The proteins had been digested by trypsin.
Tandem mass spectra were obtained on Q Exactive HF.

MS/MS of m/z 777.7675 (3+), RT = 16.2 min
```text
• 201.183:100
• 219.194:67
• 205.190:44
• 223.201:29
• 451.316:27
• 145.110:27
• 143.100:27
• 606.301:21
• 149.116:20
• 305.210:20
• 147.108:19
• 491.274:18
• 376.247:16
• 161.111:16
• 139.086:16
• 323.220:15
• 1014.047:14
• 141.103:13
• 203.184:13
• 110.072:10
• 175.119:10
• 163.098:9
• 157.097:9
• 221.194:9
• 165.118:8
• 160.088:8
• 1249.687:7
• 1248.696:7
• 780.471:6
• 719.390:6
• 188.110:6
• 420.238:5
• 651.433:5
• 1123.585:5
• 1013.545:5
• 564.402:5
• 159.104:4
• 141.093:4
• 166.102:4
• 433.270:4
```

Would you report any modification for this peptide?
Affirmative: an iTRAQ 8-plex tag on the N-terminus, an iTRAQ 8-plex tag on K6 and an iTRAQ 8-plex tag on K14.

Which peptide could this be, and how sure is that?
[+304.2054]-ADDLGK[+304.2054]GGNDESLK[+304.2054] [0.99]

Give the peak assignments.
451.316  y1
606.301  b3
305.210  whole tag
491.274  b2
376.247  b1
1248.696  b7-NH3
780.471  y4
719.390  b4
651.433  y3
1123.585  y8
564.402  y2

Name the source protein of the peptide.
Superoxide dismutase [Cu-Zn] (A0A3Q1F2M8), residues 124 to 137.

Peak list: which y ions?
y1, y2, y3, y4 and y8.

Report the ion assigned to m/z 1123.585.
The peak at m/z 1123.585 is assigned to y8, which represents the last 8 residues (GGNDESLK), charge 1+.